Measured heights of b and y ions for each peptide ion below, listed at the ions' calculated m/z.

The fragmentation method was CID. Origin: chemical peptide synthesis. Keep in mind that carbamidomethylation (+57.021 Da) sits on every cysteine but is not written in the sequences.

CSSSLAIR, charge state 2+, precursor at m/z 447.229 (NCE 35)
175.119 17 y(1)+,
248.070 37 b(2)+,
280.182 1 y(5)++,
288.203 17 y(2)+,
323.698 1 y(6)++,
335.102 12 b(3)+,
359.240 43 y(3)+,
367.214 1 y(7)++,
422.134 4 b(4)+,
472.324 23 y(4)+,
535.218 5 b(5)+,
559.356 35 y(5)+,
606.255 3 b(6)+,
646.388 100 y(6)+,
719.339 5 b(7)+,
733.420 10 y(7)+

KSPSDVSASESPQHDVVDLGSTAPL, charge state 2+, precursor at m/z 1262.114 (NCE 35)
400.219 1 b(4)+,
401.239 1 y(4)+,
488.271 1 y(5)+,
515.246 4 b(5)+,
545.293 2 y(6)+,
612.317 1 y(12)++,
614.314 2 b(6)+,
650.804 1 b(13)++,
658.377 2 y(7)+,
701.346 1 b(7)+,
719.334 1 b(14)++,
772.384 3 b(8)+,
773.404 1 y(8)+,
776.847 1 b(15)++,
826.382 2 b(16)++,
859.416 2 b(9)+,
872.472 1 y(9)+,
875.916 3 b(17)++,
876.426 3 y(17)++,
955.461 1 y(19)++,
971.541 5 y(10)+,
988.458 8 b(10)+,
989.971 6 b(19)++,
1004.995 1 y(20)++,
1018.482 5 b(20)++,
1061.998 5 b(21)++,
1062.508 5 y(21)++,
1075.490 10 b(11)+,
1086.568 3 y(11)+,
1106.024 1 y(22)++,
1112.522 5 b(22)++,
1148.040 100 b(23)++,
1154.551 5 y(23)++,
1172.543 1 b(12)+,
1196.567 6 b(24)++,
1198.067 5 y(24)++,
1223.627 4 y(12)+

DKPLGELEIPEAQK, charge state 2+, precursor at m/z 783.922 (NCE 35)
244.129 1 b(2)+,
275.171 1 y(2)+,
341.182 1 b(3)+,
346.208 9 y(3)+,
377.211 1 b(7)++,
441.732 1 b(8)++,
454.266 2 b(4)+,
464.261 1 y(8)++,
475.251 2 y(4)+,
498.274 1 b(9)++,
511.287 2 b(5)+,
557.293 1 y(10)++,
572.304 65 y(5)+,
611.322 1 b(11)++,
613.835 1 y(11)++,
640.330 9 b(6)+,
646.840 1 b(12)++,
662.361 100 y(12)++,
685.388 21 y(6)+,
710.870 1 b(13)++,
726.409 55 y(13)++,
753.414 12 b(7)+,
814.430 18 y(7)+,
882.457 12 b(8)+,
927.515 25 y(8)+,
995.541 43 b(9)+,
1056.557 8 y(9)+,
1092.594 1 b(10)+,
1113.579 32 y(10)+,
1221.636 7 b(11)+,
1226.663 6 y(11)+,
1292.673 4 b(12)+,
1323.715 47 y(12)+,
1420.732 5 b(13)+

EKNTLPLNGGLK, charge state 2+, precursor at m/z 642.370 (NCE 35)
258.145 6 b(2)+,
260.197 2 y(2)+,
301.187 3 y(6)++,
317.218 2 y(3)+,
342.190 1 b(6)++,
372.188 7 b(3)+,
374.240 15 y(4)+,
406.255 4 y(8)++,
473.235 4 b(4)+,
484.264 3 b(9)++,
488.283 7 y(5)+,
569.317 18 b(11)++,
577.848 16 y(11)++,
586.320 29 b(5)+,
601.367 9 y(6)+,
683.372 5 b(6)+,
698.420 100 y(7)+,
796.456 4 b(7)+,
811.504 16 y(8)+,
910.499 2 b(8)+,
912.551 16 y(9)+,
967.521 2 b(9)+,
1024.542 2 b(10)+,
1026.594 27 y(10)+,
1137.626 10 b(11)+,
1154.689 6 y(11)+

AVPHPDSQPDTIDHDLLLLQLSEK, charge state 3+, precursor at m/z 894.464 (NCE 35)
268.166 1 b(3)+,
276.155 2 y(2)+,
309.156 1 b(6)++,
359.211 1 y(6)++,
363.187 22 y(3)+,
405.224 47 b(4)+,
465.227 1 b(9)++,
472.295 1 y(8)++,
476.271 32 y(4)+,
502.277 2 b(5)+,
573.265 5 b(11)++,
586.350 12 y(10)++,
604.330 44 y(5)+,
617.304 16 b(6)+,
704.336 5 b(7)+,
717.414 95 y(6)+,
755.850 40 b(14)++,
830.498 100 y(7)+,
832.395 80 b(8)+,
876.973 35 y(15)++,
929.448 3 b(9)+,
943.582 77 y(8)+,
989.528 4 y(17)++,
1044.474 59 b(10)+,
1056.666 93 y(9)+,
1145.522 9 b(11)+,
1171.693 76 y(10)+,
1203.619 52 b(22)++,
1268.140 14 b(23)++,
1305.674 1 y(23)++,
1308.752 46 y(11)+,
1373.633 39 b(13)+,
1423.779 41 y(12)+,
1510.692 1 b(14)+,
1536.863 9 y(13)+,
1625.719 1 b(15)+,
1637.911 14 y(14)+,
1752.938 1 y(15)+,
1849.991 16 y(16)+

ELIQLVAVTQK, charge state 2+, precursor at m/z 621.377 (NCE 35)
243.134 10 b(2)+,
275.171 3 y(2)+,
323.200 1 y(6)++,
356.218 7 b(3)+,
376.219 81 y(3)+,
443.771 7 y(8)++,
475.287 42 y(4)+,
484.277 8 b(4)+,
500.314 23 y(9)++,
546.325 100 y(5)+,
556.856 1 y(10)++,
597.361 23 b(5)+,
645.393 57 y(6)+,
696.429 24 b(6)+,
758.477 33 y(7)+,
767.466 25 b(7)+,
866.535 43 b(8)+,
886.536 36 y(8)+,
967.582 4 b(9)+,
999.620 11 y(9)+,
1095.641 2 b(10)+,
1112.704 1 y(10)+

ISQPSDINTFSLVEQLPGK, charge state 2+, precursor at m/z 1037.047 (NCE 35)
301.187 9 y(3)+,
329.182 1 b(3)+,
414.271 7 y(4)+,
426.235 1 b(4)+,
513.267 1 b(5)+,
542.330 4 y(5)+,
559.316 1 y(10)++,
628.294 3 b(6)+,
671.372 17 y(6)+,
723.404 4 y(13)++,
741.378 6 b(7)+,
770.441 12 y(7)+,
780.917 1 y(14)++,
824.433 1 y(15)++,
855.421 3 b(8)+,
872.959 100 y(16)++,
883.525 8 y(8)+,
936.989 16 y(17)++,
956.468 4 b(9)+,
970.557 24 y(9)+,
980.505 4 y(18)++,
1103.537 5 b(10)+,
1117.625 14 y(10)+,
1190.569 2 b(11)+,
1218.673 12 y(11)+,
1303.653 3 b(12)+,
1332.716 33 y(12)+,
1402.721 6 b(13)+,
1445.800 12 y(13)+,
1531.764 2 b(14)+,
1560.827 3 y(14)+,
1647.859 2 y(15)+,
1659.822 4 b(15)+,
1744.912 18 y(16)+,
1772.906 11 b(16)+,
1869.959 1 b(17)+,
1872.970 1 y(17)+,
1926.981 1 b(18)+

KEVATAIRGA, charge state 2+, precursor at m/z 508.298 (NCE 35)
258.145 9 b(2)+,
294.677 1 y(6)++,
303.178 4 y(3)+,
330.195 6 y(7)++,
357.213 9 b(3)+,
379.730 2 y(8)++,
416.262 5 y(4)+,
428.250 25 b(4)+,
435.264 7 b(8)++,
444.251 1 y(9)++,
463.775 100 b(9)++,
487.299 14 y(5)+,
529.298 3 b(5)+,
588.346 13 y(6)+,
600.335 4 b(6)+,
659.383 25 y(7)+,
713.419 4 b(7)+,
758.452 40 y(8)+,
869.520 2 b(8)+,
887.495 31 y(9)+

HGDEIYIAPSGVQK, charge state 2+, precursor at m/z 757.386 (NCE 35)
275.171 3 y(2)+,
310.115 10 b(3)+,
374.240 1 y(3)+,
400.237 2 y(8)++,
431.261 4 y(4)+,
439.157 18 b(4)+,
450.217 1 b(8)++,
498.743 1 b(9)++,
518.293 6 y(5)+,
538.311 1 y(10)++,
552.241 52 b(5)+,
615.346 99 y(6)+,
620.304 2 b(12)++,
660.346 1 y(12)++,
684.333 1 b(13)++,
686.383 100 y(7)+,
688.856 4 y(13)++,
715.305 44 b(6)+,
799.467 41 y(8)+,
828.389 74 b(7)+,
899.426 97 b(8)+,
962.531 93 y(9)+,
996.479 2 b(9)+,
1075.615 24 y(10)+,
1083.510 3 b(10)+,
1140.532 5 b(11)+,
1204.657 17 y(11)+,
1239.600 18 b(12)+,
1319.684 20 y(12)+,
1367.659 11 b(13)+,
1376.706 21 y(13)+